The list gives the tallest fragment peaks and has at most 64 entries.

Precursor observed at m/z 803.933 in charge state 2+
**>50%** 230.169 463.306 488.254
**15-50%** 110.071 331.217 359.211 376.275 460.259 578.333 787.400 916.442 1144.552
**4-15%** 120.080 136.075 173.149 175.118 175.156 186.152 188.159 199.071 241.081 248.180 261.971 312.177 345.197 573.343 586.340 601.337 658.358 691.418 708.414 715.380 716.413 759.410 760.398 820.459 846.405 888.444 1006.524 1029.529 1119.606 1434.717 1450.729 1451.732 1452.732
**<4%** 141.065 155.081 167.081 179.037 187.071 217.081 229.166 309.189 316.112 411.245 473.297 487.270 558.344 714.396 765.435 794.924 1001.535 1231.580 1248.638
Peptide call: [+229.1629]-EQ[+0.9840]LGEEIDSK[+229.1629]
How sure: 99%
Molecular formula: C63[13C]8H117N13[15N]2O26
Theoretical neutral mass: 1605.8503 Da
Cleavages seen: 9 of 9
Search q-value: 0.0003
Protein match: Nucleolar RNA helicase 2 (DDX21, Q9NR30)
Residues: 659-668
Protein's organism: Homo sapiens
Measured neutral mass: 1605.851 Da
Stretches of unproven order: none
Identified fragments: int. GE 187.071; cleaved tag 230.169; int. GEE 316.112; a1 331.217; b1 359.211; y1 376.275; a2 460.259; y2 463.306; b2 488.254; a3 573.343; y3 578.333; b3 601.337; b4 658.358; y4 691.418; a5 759.410; b5 787.400; prec-18(2+) 794.924; y5 820.459; a6 888.444; b6 916.442; a7 1001.535; y7 1006.524; b7 1029.529; y8 1119.606; b8 1144.552; b9 1231.580; y9 1248.638

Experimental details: The sample comes from Homo sapiens. The sample: strain: HuCCT1; material: biliary tract cancer cells; extract: whole proteome. Digestion of the proteins employed trypsin. Which instrument? Q Exactive.